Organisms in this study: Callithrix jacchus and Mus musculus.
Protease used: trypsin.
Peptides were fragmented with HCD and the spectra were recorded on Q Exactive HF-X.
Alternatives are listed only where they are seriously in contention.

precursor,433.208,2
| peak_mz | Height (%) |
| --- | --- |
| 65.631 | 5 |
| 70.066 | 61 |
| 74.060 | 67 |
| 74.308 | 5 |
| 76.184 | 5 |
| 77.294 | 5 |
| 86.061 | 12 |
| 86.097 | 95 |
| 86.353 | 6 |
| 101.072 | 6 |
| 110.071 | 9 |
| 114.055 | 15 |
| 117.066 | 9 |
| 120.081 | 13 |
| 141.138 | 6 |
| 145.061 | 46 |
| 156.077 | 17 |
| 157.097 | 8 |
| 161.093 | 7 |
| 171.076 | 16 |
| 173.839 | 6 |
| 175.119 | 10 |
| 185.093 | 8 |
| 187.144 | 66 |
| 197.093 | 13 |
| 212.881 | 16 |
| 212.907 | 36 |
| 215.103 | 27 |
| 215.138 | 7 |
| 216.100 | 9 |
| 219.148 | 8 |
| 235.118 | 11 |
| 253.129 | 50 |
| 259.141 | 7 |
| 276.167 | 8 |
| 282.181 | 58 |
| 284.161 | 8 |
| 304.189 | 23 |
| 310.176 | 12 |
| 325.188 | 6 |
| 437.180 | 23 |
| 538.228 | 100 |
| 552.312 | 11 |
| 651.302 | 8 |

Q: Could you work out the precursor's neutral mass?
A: 864.401 Da, from (m/z − 1.00728) × 2.

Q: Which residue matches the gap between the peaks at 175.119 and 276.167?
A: The peaks are 101.048 apart, matching threonine (T) with residue mass 101.048.

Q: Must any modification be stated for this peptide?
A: Yes. Mods: acetylation on the N-terminus and carboxymethylation on C5.

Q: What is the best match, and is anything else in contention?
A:
  [Acetyl]-ATITC[Carboxymethyl]TR (prob. 99%)

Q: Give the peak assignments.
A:
538.228 → y4
86.097 → immonium L/I
74.060 → immonium T
215.103 → b2
437.180 → y3
114.055 → b1
197.093 → b2-H2O
86.061 → a1
310.176 → b3-H2O
175.119 → y1
276.167 → y2
651.302 → y5
259.141 → y2-NH3

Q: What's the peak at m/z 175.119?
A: The identity of the m/z 175.119 peak is y1: the last residue (R), charge 1+.

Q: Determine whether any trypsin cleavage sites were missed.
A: There are none.

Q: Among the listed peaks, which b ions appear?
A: b1 and b2.

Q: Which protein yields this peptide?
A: Calcium/calmodulin-dependent protein kinase type II subunit alpha (Camk2a, P11798, Mus musculus), residues 2 to 8; the same sequence is also encoded elsewhere (other genes: 1).